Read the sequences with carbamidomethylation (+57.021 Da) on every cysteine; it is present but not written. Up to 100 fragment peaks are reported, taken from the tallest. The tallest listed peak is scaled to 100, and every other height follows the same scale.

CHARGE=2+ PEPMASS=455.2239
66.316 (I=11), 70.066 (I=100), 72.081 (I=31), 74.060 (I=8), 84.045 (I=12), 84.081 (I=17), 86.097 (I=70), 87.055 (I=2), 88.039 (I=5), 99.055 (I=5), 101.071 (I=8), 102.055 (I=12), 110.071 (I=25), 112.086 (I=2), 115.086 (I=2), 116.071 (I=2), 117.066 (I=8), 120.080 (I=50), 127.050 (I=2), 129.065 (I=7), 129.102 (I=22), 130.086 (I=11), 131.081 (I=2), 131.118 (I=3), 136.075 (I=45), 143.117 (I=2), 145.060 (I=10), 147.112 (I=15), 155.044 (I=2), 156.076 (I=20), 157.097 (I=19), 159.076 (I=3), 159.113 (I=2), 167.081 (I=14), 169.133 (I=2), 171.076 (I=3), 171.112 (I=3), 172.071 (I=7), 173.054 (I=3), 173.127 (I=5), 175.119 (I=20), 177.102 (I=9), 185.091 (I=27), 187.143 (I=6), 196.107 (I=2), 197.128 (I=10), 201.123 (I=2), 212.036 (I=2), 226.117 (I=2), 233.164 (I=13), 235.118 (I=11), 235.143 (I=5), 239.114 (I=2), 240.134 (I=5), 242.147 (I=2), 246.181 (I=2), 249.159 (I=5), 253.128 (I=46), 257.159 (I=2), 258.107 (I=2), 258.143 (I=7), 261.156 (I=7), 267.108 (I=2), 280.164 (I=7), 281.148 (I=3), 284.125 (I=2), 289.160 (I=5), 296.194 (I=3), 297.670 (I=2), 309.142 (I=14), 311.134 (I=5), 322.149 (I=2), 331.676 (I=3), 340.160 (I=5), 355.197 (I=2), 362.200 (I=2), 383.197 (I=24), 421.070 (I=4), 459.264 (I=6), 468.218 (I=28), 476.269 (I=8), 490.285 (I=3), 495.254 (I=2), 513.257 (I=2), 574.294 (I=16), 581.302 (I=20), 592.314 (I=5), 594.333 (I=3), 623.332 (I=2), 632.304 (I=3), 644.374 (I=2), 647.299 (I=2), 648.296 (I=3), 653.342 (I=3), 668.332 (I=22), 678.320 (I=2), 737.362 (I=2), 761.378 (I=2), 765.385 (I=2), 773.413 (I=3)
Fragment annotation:
y1 156.076
y2 253.128
y3 340.160
y5 468.218
y6 581.302
y7 668.332
y8 765.385
y8^2 383.197
b2 145.060
y2-H2O 235.118
y3-H2O 322.149
b2-H2O 127.050
b4-H2O 311.134
a2 117.066
internal-SLG-H2O 240.134
internal-LGA 242.147
internal-SLG 258.143
internal-PSLG 355.197
imm. P 70.066
imm. L/I 86.097
imm. H 110.071
Call: GSPSLGASPH (prob. 99%)
Molecular formula: C38H60N12O14; Monoisotopic mass: 908.4352 Da; Precursor mass error: -2.1 ppm; Bonds covered: 7 of 9; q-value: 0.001; Protein's organism: Mus musculus; Observed mass: 908.433 Da; Specificity: one end was not made by the enzyme; Order taken from the database: G1-S2, G6-A7

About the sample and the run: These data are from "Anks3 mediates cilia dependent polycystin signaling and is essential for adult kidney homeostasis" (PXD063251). Sample species: Mus musculus. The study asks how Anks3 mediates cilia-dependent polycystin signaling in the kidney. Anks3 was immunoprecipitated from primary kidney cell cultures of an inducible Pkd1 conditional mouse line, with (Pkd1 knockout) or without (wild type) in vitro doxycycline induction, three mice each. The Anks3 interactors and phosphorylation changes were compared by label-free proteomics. Anti-Anks3 immunoprecipitation with Protein G magnetic beads; SDS-PAGE, 75 kDa band excised, in-gel reduction, alkylation and trypsin digestion; nanoACQUITY C18 nanoLC, Orbitrap HCD MS/MS, label-free quantitation, triplicate injections. Sample details: strain: Pkd1 flox/flox; Pax8rtTA; TetOCre; material: primary kidney cell culture; extract: anti-Anks3 immunoprecipitate, 75 kDa gel band. The protease here was trypsin. MS instrument: Q Exactive Plus.